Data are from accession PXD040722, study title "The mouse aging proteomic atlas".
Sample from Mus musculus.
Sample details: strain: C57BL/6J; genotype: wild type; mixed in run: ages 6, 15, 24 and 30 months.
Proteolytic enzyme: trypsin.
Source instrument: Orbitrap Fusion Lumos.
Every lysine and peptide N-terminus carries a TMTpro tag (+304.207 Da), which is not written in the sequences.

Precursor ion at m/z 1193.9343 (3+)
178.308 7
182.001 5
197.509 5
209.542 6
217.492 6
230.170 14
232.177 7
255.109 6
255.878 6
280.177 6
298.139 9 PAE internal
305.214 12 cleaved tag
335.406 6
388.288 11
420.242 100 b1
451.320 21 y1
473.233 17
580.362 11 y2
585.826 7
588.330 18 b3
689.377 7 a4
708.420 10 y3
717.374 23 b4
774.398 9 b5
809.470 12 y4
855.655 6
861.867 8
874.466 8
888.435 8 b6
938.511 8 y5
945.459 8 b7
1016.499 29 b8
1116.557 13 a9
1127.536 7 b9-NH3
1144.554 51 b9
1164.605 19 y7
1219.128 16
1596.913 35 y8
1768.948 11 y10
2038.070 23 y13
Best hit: DPAEGNGAQPEATPGDGDKPEETQEK (99%)
Precursor error: +0.5 ppm | Protein: Neutral alpha-glucosidase AB (Ganab, Q8BHN3) | Protein positions: 192-217 | Protein's organism: Mus musculus | Residues the ladder does not order: P2-A3, P10-T13, P14-D16, G17-D18, P20-E21